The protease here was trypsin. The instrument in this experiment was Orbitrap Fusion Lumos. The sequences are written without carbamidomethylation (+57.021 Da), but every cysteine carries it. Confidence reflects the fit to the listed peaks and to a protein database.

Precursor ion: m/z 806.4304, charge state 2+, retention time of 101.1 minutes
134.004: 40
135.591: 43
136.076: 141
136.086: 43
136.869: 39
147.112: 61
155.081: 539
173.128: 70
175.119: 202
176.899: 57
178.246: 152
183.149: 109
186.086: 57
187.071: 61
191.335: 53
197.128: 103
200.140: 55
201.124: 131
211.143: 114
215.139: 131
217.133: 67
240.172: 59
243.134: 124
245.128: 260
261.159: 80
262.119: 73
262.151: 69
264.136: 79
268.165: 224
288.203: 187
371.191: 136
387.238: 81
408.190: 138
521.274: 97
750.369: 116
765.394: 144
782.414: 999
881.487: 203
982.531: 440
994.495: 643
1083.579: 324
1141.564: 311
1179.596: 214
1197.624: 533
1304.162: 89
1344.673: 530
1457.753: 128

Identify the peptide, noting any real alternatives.
GPLFNTTVPFYLSR
Match probability: 99%

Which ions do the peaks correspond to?
y1 (175.12), y2 (262.15), y6 (782.41), y7 (881.49), y8 (982.53), y9 (1083.58), y10 (1197.62), y11 (1344.67), y12 (1457.75), b2 (155.08), b3 (268.17), y2-17 (245.13), y4-17 (521.27), y6-17 (765.39), y10-18 (1179.60), a3 (240.17), int TV-28 (173.13), int PL-28 (183.15), int VP (197.13), int TV (201.12), int PL (211.14), int LF (261.16), int FN (262.12), int PFY (408.19), Y immonium (136.08)

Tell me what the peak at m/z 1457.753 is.
The peak at m/z 1457.753 is assigned to y12, which represents the last 12 residues (LFNTTVPFYLSR), charge 1+.

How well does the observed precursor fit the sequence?
Computed m/z 806.4301, giving +0.4 ppm error.

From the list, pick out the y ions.
y1, y2, y6, y7, y8, y9, y10, y11 and y12.

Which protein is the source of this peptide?
glutathione transferase (g.21521, A0A1B6F796, Cuerna arida), residues 121 to 134 (shared; other genes: 1).